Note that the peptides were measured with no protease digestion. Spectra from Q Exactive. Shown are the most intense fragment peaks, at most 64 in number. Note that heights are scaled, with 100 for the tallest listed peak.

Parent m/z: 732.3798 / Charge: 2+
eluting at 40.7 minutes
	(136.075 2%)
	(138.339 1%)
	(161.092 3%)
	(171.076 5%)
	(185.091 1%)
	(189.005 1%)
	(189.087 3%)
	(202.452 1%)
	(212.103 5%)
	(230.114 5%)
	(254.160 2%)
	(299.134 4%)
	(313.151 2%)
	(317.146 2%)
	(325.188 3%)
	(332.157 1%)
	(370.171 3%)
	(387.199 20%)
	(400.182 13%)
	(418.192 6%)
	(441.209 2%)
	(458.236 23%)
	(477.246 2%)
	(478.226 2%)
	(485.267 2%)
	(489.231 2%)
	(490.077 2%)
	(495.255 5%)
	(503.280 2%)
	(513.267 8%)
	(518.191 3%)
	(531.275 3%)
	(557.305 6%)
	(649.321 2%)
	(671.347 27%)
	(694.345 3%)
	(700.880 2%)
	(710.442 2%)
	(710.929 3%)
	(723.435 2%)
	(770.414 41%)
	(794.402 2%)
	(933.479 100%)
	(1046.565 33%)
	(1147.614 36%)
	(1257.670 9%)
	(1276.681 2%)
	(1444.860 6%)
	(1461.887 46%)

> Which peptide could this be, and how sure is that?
{"STQTLYVNVAPRD": "near certain"}

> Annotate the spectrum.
[(136.08, "imm(Y)"), (161.09, "a2"), (171.08, "b2-H2O"), (189.09, "b2"), (212.10, "internal TQ-H2O"), (230.11, "internal TQ"), (254.16, "internal PR"), (299.13, "b3-H2O"), (317.15, "b3"), (370.17, "y3-NH3"), (387.20, "y3"), (400.18, "b4-H2O"), (418.19, "b4"), (441.21, "y4-NH3"), (458.24, "y4"), (503.28, "a5"), (513.27, "b5-H2O"), (531.28, "b5"), (557.31, "y5"), (671.35, "y6"), (694.35, "b6"), (770.41, "y7"), (933.48, "y8"), (1046.57, "y9"), (1147.61, "y10"), (1257.67, "y11-H2O")]